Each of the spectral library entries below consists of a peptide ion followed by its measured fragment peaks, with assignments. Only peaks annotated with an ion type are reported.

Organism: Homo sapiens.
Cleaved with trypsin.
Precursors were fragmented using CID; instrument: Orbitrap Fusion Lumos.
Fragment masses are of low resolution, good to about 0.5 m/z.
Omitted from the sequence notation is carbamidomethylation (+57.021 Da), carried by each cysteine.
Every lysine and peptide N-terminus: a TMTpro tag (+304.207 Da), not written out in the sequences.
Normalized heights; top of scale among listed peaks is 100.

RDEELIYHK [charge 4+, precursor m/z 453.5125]
294.74: 28 <y2^2>
376.22: 9 <y3^2>
417.87: 5 <b4^2>
474.36: 10 <b5^2>
489.37: 3 <y5^2>
530.84: 42 <b6^2>
588.44: 14 <y2>
612.37: 100 <b7^2>
618.39: 5 <y7^2>
1060.62: 4 <b6>
ID confidence: 0.99

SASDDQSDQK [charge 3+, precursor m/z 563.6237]
290.24: 17 <y2^2>
347.79: 18 <y3^2>
390.77: 12 <b5^2>
451.37: 100 <y1>
452.30: 14 <y1 iso1>
454.77: 36 <b6^2>
463.33: 10 <b2>
489.34: 14 <b7-H2O^2>
498.28: 50 <b7^2>
550.38: 10 <b3>
557.75: 68 <precursor-H2O^3>
579.44: 40 <y2>
580.35: 7 <y2 iso1>
610.83: 15 <b9-H2O^2>
619.77: 22 <b9^2>
665.36: 14 <b4>
677.41: 9 <y3-NH3>
694.52: 17 <y3>
780.44: 14 <b5>
908.49: 37 <b6>
995.45: 18 <b7>
996.47: 8 <b7 iso1>
1110.51: 13 <b8>
ID confidence: 0.99

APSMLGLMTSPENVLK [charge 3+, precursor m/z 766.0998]
451.39: 24 <y1>
452.36: 5 <y1 iso1>
487.89: 11 <b7^2>
502.44: 12 <y6^2>
545.87: 5 <y7^2>
553.37: 15 <b8^2>
564.47: 72 <y2>
565.43: 13 <y2 iso1>
594.92: 9 <b9-H2O^2>
603.89: 10 <b9^2>
638.40: 51 <b10-H2O^2>
663.54: 5 <y3>
777.54: 3 <y4>
861.51: 5 <b6>
867.01: 100 <b14^2>
923.52: 14 <b15^2>
974.64: 7 <b7>
986.66: 3 <y6-NH3>
1003.69: 36 <y6>
1004.64: 12 <y6 iso1>
1090.71: 9 <y7>
1105.70: 6 <b8>
1191.74: 6 <y8>
1206.81: 6 <b9>
1293.79: 10 <b10>
1294.73: 5 <b10 iso1>
ID confidence: 0.99

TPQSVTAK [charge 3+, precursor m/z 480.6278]
312.33: 15 <y3^2>
361.90: 3 <y4^2>
400.33: 59 <b5-H2O^2>
405.33: 3 <y5^2>
406.26: 5 <b1>
409.31: 30 <b5^2>
450.80: 41 <b6-H2O^2>
451.37: 100 <y1>
452.30: 13 <y1 iso1>
459.77: 83 <b6^2>
469.36: 2 <y6^2>
474.77: 59 <precursor-H2O^3>
486.40: 62 <b7-H2O^2>
495.39: 27 <b7^2>
504.43: 2 <y2-H2O>
522.44: 41 <y2>
523.38: 8 <y2 iso1>
605.48: 3 <y3-H2O>
623.43: 40 <y3>
631.45: 7 <b3>
718.44: 5 <b4>
817.54: 7 <b5>
ID confidence: 0.99